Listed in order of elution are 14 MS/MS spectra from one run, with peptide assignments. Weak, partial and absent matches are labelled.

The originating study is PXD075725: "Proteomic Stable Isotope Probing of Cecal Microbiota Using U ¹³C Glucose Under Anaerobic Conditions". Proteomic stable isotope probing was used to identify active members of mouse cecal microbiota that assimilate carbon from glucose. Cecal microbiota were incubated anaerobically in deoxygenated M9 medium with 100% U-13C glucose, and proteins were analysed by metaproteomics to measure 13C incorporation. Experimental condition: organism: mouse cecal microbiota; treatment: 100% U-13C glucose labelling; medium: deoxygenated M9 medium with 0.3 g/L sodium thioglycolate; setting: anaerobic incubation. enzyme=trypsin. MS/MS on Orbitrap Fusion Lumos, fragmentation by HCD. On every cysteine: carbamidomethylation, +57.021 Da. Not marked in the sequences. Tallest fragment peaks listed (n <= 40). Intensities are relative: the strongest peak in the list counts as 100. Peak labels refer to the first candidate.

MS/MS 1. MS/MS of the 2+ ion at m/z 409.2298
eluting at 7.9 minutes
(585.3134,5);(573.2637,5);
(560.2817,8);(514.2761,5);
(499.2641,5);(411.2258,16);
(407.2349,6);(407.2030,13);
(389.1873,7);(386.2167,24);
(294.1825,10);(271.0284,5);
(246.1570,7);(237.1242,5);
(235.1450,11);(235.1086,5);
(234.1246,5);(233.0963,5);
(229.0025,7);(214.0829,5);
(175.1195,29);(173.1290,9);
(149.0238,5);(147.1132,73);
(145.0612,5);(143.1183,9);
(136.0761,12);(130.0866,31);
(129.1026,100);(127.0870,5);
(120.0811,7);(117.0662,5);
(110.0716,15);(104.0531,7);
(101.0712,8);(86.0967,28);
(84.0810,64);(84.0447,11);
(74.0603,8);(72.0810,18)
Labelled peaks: none
Best candidate: unassigned

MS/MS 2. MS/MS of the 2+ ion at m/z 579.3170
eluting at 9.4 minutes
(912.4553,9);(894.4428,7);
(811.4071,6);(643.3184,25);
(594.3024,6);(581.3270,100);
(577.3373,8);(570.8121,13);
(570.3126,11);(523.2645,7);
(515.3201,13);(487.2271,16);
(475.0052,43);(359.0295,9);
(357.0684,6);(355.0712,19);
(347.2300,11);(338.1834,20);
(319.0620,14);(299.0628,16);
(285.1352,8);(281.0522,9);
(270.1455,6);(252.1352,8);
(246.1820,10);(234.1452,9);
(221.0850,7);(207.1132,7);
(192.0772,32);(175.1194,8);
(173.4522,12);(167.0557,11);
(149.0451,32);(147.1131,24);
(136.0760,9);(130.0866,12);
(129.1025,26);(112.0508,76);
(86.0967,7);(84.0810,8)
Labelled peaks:
m/z 147.1131: y(1)
m/z 246.1820: y(2)
m/z 347.2300: y(3)
m/z 515.3201: y(5)
m/z 487.2271: b(4)
m/z 643.3184: b(6)
m/z 811.4071: b(8)
m/z 912.4553: b(9)
m/z 129.1025: y(1)-H2O
m/z 130.0866: y(1)-NH3
m/z 894.4428: b(9)-H2O
m/z 570.3126: precursor-H2O++
m/z 252.1352: int(PAT-H2O)
m/z 270.1455: int(PAT)
m/z 84.0810: K-NH3 immonium
m/z 570.8121: precursor-H2O++ isotope
Best candidate: RTNDGVPATVK
Match confidence: 0.95

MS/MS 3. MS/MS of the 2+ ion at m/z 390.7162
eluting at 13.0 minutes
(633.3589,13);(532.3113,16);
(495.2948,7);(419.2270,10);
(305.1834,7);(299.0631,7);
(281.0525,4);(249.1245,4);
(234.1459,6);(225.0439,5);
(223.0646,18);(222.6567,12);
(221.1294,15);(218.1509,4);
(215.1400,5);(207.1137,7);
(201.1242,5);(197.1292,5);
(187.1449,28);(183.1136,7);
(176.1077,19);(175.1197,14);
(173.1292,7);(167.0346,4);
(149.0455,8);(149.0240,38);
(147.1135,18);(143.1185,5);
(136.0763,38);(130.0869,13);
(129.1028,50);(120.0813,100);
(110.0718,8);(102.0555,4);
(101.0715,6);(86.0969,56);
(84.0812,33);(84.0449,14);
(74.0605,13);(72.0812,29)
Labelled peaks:
m/z 147.1135: y(1)
m/z 218.1509: y(2)
m/z 305.1834: y(3)
m/z 419.2270: y(4)
m/z 532.3113: y(5)
m/z 633.3589: y(6)
m/z 249.1245: b(2)
m/z 129.1028: y(1)-H2O
m/z 130.0869: y(1)-NH3
m/z 201.1242: y(2)-NH3
m/z 221.1294: a(2)
m/z 74.0605: T immonium
m/z 84.0812: K-NH3 immonium
m/z 86.0969: L/I immonium
m/z 120.0813: F immonium
Best candidate: FTINSAK
Match confidence: 0.95

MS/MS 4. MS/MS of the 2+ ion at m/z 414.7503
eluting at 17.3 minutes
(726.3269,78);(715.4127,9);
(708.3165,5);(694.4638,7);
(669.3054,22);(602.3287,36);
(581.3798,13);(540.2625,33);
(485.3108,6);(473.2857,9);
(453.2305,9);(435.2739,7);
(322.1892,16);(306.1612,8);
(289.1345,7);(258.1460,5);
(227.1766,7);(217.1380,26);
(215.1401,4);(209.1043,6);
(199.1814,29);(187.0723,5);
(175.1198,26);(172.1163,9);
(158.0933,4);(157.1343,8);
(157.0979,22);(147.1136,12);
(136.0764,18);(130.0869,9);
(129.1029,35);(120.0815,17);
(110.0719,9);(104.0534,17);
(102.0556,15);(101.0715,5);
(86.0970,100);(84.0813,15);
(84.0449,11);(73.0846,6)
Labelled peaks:
m/z 175.1198: y(1)
m/z 473.2857: y(4)
m/z 602.3287: y(5)
m/z 715.4127: y(6)
m/z 227.1766: b(2)
m/z 158.0933: y(1)-NH3
m/z 199.1814: a(2)
m/z 84.0449: E-H2O immonium
m/z 86.0970: L/I immonium
m/z 102.0556: E immonium
Best candidate: IIEINAR
Match confidence: 0.50
Close rivals: IIEAVAGR (0.25)

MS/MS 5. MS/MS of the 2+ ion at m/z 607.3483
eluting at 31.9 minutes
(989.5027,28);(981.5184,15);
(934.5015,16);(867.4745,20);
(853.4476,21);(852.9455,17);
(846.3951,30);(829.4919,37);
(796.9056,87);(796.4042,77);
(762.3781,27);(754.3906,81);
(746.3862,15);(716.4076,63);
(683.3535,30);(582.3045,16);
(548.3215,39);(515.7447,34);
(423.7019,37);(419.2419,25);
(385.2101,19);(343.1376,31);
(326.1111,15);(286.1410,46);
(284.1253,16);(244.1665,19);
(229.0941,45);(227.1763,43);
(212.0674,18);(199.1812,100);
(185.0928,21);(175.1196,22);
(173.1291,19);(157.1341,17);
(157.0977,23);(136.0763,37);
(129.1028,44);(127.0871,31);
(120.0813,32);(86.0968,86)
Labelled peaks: none
Best candidate: no confident match

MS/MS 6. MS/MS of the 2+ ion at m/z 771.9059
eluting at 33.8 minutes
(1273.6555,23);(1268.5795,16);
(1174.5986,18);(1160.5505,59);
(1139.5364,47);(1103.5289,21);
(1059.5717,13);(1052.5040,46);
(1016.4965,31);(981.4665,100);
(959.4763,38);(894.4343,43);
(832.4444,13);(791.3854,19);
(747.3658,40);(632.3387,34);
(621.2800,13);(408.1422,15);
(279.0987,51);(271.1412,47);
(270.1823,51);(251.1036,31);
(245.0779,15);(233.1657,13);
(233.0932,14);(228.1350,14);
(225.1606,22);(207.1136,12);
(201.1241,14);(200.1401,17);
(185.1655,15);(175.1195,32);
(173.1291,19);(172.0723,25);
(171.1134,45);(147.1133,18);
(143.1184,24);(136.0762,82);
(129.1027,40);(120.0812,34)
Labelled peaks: none
Best candidate: no reliable match

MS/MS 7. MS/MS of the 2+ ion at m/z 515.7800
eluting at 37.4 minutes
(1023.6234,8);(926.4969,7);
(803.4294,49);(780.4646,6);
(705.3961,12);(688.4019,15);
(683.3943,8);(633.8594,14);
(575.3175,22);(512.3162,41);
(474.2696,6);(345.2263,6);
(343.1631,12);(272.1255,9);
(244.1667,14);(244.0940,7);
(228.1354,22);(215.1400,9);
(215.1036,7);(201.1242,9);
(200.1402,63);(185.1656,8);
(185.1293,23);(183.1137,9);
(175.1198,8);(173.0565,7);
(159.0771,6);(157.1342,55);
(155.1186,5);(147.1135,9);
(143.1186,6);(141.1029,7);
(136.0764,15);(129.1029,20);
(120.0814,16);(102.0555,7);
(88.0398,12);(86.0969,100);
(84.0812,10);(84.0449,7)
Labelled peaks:
m/z 175.1198: y(1)
m/z 345.2263: y(3)
m/z 474.2696: y(4)
m/z 575.3175: y(5)
m/z 688.4019: y(6)
m/z 803.4294: y(7)
m/z 228.1354: b(2)
m/z 343.1631: b(3)
m/z 200.1402: a(2)
m/z 215.1400: int(IT)
m/z 84.0449: E-H2O immonium
m/z 86.0969: L/I immonium
m/z 88.0398: D immonium
m/z 102.0555: E immonium
Best candidate: NLDITEGLR
Match confidence: 0.95

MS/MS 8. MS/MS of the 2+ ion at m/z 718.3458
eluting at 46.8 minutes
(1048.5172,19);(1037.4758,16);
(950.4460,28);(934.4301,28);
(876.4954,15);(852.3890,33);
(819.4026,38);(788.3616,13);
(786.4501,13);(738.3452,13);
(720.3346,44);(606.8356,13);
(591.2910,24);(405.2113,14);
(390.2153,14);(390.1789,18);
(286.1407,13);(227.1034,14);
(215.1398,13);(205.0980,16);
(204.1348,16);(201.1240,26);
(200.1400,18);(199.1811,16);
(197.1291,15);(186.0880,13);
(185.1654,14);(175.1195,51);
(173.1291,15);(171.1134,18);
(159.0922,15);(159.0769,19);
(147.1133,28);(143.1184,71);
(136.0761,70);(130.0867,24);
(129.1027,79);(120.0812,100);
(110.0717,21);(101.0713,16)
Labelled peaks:
m/z 175.1195: y(1)
m/z 788.3616: y(6)
m/z 1048.5172: y(8)
m/z 159.0769: b(2)
m/z 120.0812: F immonium
m/z 136.0761: Y immonium
Best candidate: TGASAFLYDATYR
Match confidence: 0.35

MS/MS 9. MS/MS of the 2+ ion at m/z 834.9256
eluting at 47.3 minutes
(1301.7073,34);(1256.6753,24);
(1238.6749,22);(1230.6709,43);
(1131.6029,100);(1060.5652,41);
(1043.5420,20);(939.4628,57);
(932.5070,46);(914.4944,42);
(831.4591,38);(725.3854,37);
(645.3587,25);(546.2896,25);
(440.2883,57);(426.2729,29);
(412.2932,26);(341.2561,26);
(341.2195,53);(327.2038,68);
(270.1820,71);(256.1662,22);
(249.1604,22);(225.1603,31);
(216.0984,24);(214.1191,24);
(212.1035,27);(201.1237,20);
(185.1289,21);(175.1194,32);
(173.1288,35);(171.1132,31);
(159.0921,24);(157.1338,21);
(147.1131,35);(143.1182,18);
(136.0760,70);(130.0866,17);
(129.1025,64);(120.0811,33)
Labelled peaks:
m/z 147.1131: y(1)
m/z 1256.6753: y(12)
m/z 212.1035: b(2)
m/z 129.1025: y(1)-H2O
m/z 130.0866: y(1)-NH3
m/z 1238.6749: y(12)-H2O
Best candidate: NPSNPAIVSEIDGEVK
Match confidence: 0.60

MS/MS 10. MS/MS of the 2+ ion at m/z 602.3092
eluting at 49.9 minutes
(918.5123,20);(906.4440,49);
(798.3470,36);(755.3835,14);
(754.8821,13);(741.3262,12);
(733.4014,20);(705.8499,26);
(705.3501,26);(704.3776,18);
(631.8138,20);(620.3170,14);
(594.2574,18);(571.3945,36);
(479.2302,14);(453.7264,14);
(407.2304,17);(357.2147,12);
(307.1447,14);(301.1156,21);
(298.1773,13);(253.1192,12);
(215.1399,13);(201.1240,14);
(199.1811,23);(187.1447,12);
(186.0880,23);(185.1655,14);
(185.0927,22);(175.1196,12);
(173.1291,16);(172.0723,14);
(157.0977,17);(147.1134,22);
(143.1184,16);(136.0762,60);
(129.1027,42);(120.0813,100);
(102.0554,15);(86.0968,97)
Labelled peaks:
m/z 147.1134: y(1)
m/z 906.4440: y(8)
m/z 453.7264: y(8)++
m/z 185.0927: b(2)
m/z 298.1773: b(3)
m/z 129.1027: y(1)-H2O
m/z 157.0977: a(2)
m/z 86.0968: L/I immonium
m/z 102.0554: E immonium
Best candidate: SPIPLASMMEK
Match confidence: 0.30
Likely co-fragmented peptide: NKWIETSFGFDTACK [z=3] - y(2) 307.1447, y(4) 479.2302, y(5) 594.2574, y(6) 741.3262, y(7) 798.3470

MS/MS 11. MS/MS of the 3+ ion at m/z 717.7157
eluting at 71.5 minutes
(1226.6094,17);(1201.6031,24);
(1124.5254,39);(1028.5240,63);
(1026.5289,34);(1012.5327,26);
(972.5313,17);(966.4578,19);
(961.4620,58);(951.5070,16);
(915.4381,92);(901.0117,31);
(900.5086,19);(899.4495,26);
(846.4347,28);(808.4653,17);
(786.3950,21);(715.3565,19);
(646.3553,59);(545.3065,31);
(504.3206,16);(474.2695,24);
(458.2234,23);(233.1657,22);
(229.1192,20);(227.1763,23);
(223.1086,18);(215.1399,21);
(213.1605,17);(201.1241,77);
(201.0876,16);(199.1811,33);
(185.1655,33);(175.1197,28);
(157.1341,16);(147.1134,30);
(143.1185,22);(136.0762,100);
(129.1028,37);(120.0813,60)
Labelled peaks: none
Best candidate: not identified

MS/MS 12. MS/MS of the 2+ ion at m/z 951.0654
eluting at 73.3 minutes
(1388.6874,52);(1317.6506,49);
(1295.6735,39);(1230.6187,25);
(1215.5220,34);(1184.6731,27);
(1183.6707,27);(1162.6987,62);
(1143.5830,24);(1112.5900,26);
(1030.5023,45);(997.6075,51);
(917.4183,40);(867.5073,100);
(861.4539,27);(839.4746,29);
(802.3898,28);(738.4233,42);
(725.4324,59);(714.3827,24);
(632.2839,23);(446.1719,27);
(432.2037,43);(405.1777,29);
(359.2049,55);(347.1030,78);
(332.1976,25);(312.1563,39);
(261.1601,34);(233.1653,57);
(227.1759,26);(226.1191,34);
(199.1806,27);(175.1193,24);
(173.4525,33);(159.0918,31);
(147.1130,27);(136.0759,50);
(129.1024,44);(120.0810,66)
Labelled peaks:
m/z 175.1193: y(1)
m/z 867.5073: y(9)
m/z 1162.6987: y(12)
m/z 227.1759: b(2)
m/z 199.1806: a(2)
Best candidate: LLLSPGASPVVPPLAGIGSR
Match confidence: 0.60

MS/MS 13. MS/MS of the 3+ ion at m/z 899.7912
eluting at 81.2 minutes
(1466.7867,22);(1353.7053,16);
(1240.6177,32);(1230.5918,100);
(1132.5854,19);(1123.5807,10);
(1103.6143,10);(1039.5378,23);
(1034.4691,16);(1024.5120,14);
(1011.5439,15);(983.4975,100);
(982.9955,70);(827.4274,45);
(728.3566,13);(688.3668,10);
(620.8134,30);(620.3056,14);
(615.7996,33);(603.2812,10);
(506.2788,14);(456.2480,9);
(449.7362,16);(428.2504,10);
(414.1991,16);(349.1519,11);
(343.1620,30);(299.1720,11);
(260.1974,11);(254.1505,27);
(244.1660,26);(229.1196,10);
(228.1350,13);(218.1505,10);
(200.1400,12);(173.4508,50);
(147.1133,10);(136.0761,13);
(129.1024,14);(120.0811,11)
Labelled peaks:
m/z 147.1133: y(1)
m/z 218.1505: y(2)
m/z 1024.5120: y(9)
m/z 1123.5807: y(10)
m/z 982.9955: y(18)++
m/z 1039.5378: y(19)++
m/z 620.3056: b(6)
m/z 1240.6177: b(23)++
m/z 129.1024: y(1)-H2O
m/z 200.1400: y(2)-H2O
m/z 254.1505: b(3)-H2O
m/z 603.2812: b(6)-NH3
m/z 244.1660: a(3)
m/z 299.1720: int(NAL)
m/z 349.1519: int(YNA)
m/z 120.0811: F immonium
m/z 136.0761: Y immonium
m/z 983.4975: y(18)++ isotope
Best candidate: ASLYNALPMESVNALVAAMKEFEAK
Match confidence: 0.90
Likely co-fragmented peptide: RDDIEVVAINDLLPVDYMAYMLK [z=3] - y(2) 260.1974, b(6) 728.3566, b(7) 827.4274, b(9) 1011.5439, y(8) 1034.4691, y(10) 1230.5918, b(12) 1353.7053, b(13) 1466.7867

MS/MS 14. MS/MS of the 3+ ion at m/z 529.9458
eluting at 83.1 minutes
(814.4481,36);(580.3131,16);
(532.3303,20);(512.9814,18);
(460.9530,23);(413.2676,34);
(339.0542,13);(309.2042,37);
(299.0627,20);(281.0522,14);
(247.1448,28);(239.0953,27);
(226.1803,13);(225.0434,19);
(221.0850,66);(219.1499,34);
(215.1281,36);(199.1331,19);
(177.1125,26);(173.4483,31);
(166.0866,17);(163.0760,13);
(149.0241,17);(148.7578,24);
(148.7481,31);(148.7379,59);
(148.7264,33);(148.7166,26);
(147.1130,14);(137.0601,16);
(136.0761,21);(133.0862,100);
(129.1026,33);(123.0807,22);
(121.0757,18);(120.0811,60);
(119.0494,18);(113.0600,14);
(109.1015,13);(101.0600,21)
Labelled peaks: none
Best candidate: no confident match